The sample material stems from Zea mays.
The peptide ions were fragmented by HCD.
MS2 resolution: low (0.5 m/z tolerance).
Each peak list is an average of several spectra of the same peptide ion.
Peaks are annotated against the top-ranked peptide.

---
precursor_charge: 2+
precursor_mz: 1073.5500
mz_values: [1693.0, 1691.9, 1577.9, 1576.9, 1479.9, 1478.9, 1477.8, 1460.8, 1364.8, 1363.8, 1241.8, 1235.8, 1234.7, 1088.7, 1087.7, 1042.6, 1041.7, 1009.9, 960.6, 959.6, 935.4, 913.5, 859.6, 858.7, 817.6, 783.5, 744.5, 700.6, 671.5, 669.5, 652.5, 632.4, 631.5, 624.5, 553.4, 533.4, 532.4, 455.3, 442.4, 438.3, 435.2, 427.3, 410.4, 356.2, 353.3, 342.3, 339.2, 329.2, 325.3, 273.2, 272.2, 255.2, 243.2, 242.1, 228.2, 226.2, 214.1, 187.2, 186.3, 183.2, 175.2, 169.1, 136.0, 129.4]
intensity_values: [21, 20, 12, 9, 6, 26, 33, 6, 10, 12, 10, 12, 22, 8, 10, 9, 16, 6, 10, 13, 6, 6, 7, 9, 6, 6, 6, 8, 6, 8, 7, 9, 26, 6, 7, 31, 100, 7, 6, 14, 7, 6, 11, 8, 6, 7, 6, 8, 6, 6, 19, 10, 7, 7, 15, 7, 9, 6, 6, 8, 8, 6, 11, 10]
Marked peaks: 175.2 y1, 272.2 y2, 435.2 y3, 532.4 y4, 631.5 y5, 744.5 y6, 858.7 y7, 959.6 y8, 1087.7 y9, 1234.7 y10, 1363.8 y11, 1477.8 y12, 1576.9 y13, 1691.9 y14, 1009.9 y17^2+, 242.1 b3, 356.2 b4, 455.3 b5, 669.5 b7, 783.5 b8, 255.2 y2-NH3, 1460.8 y12-NH3, 339.2 b4-NH3, 438.3 b5-NH3, 553.4 b6-NH3, 652.5 b7-NH3, 1041.7 b10-H2O, 214.1 a3, 427.3 a5, 136.0 Y immonium, 533.4 y4 iso1, 632.4 y5 iso1, 960.6 y8 iso1, 1042.6 b10-H2O iso1, 1088.7 y9 iso1, 1235.8 y10 iso1, 1364.8 y11 iso1, 1478.9 y12 iso1, 1693.0 y14 iso1
Best match: GALNVDVNEFQTNLVPYPR
Posterior probability: 99%
PTMs: none
Molecular formula: C96H148N26O30
Calculated mass: 2145.0855 Da
Explained intensity: 75%
Bond coverage: 17 of 18